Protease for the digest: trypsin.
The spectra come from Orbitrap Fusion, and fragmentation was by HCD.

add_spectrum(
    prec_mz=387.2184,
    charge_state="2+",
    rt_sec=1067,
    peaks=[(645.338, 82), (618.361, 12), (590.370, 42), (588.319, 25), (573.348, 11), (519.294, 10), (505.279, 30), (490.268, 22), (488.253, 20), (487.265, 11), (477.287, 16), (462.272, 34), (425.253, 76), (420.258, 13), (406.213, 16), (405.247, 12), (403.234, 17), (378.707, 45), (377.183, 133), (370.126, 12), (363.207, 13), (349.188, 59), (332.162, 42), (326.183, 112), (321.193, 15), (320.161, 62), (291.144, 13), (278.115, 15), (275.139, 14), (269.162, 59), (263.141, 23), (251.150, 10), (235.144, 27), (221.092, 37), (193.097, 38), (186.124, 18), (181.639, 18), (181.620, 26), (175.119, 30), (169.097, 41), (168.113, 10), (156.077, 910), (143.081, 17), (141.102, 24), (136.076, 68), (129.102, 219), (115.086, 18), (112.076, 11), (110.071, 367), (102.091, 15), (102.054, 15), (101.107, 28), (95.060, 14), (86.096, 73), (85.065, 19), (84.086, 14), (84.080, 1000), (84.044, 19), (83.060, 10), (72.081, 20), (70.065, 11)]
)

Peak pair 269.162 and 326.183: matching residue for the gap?
It works out to 57.021, which fits glycine (G) (residue mass 57.021).

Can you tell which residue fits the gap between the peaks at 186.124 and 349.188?
The spacing of 163.064 matches tyrosine (Y), whose residue mass is 163.063.

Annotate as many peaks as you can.
Imm-K-NH3: 84.08
y1: 156.08
Imm-H: 110.07
GYVG internal: 377.18
y3: 326.18
y6: 645.34
y4: 425.25
Imm-L/I: 86.10
Imm-Y: 136.08
GYV internal: 320.16
y2: 269.16
b3: 349.19
p-NH3++: 378.71
a6: 590.37
b3-NH3: 332.16
b2-NH3: 169.10
GY-CO internal: 193.10
GY internal: 221.09
b5: 505.28
a1: 101.11
YV-CO internal: 235.14
y5: 588.32
YV internal: 263.14
Imm-V: 72.08
b5-NH3: 488.25
b2: 186.12
a5: 477.29
a3: 321.19
b6: 618.36
b5-H2O: 487.27
b2-H2O: 168.11
y2-H2O: 251.15

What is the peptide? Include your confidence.
KGYVGIH, probability 0.99

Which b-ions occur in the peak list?
b2, b3, b5 and b6.

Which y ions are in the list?
y1, y2, y3, y4, y5 and y6.

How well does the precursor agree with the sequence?
With a calculated m/z of 387.2189, the error comes to -1.2 ppm.

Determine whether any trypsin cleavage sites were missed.
missed=1; after K1.